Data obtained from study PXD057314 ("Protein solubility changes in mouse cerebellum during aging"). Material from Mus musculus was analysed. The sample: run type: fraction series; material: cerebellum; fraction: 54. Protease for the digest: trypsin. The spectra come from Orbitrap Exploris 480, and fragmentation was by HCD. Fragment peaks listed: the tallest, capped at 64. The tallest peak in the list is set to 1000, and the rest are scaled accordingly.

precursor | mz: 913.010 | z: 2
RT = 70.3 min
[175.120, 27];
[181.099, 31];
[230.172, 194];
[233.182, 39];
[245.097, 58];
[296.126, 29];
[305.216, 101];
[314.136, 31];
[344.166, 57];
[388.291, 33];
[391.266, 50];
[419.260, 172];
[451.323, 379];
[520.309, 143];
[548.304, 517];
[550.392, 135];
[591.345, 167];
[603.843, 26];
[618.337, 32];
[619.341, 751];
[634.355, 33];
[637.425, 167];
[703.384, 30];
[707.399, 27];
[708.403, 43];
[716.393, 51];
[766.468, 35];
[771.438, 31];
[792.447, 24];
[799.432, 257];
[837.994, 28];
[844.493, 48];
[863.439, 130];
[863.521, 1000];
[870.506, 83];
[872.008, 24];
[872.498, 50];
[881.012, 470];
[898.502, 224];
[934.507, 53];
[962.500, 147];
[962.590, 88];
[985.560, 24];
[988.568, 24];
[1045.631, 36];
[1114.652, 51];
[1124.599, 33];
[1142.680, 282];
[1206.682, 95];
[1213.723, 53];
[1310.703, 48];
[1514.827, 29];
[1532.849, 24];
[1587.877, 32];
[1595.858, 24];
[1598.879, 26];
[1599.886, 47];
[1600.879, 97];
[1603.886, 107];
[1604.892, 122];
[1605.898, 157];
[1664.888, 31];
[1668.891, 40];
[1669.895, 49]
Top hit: [TMTpro]-NEAPM[Oxidation]VPESVK[TMTpro]
P(correct): 0.99
Alternative assignments: none
Modified residues: a TMTpro tag on the N-terminus, oxidation on M5 and a TMTpro tag on K11 | Chemical formula: C67[13C]14H135N15[15N]4O25S | Calculated monoisotopic mass: 1823.9948 Da | Explained intensity: 78% | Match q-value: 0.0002 | Protein: Microtubule-associated protein 6 (Map6, Q7TSJ2) | Position in protein: 751-761 | Observed mass: 1824.005 Da
Annotation: [(863.521, "y5"), (619.341, "b3"), (548.304, "b2"), (881.012, "parent-CH4SO++"), (451.323, "y1"), (1142.680, "y8-CH4SO"), (799.432, "b5-CH4SO"), (898.502, "b6-CH4SO"), (419.260, "b1"), (591.345, "a3"), (637.425, "y3"), (962.500, "b6"), (520.309, "a2"), (550.392, "y2"), (863.439, "b5"), (305.216, "cleaved tag"), (1206.682, "y8"), (962.590, "y6"), (245.097, "internal PM[Oxidation]"), (344.166, "internal PM[Oxidation]V"), (934.507, "a6"), (1213.723, "y9-CH4SO"), (716.393, "b4"), (391.266, "a1"), (1310.703, "b10-CH4SO"), (1045.631, "y7-CH4SO"), (766.468, "y4"), (1124.599, "b8-CH4SO"), (314.136, "internal PES"), (296.126, "internal PES-H2O"), (603.843, "y8++")]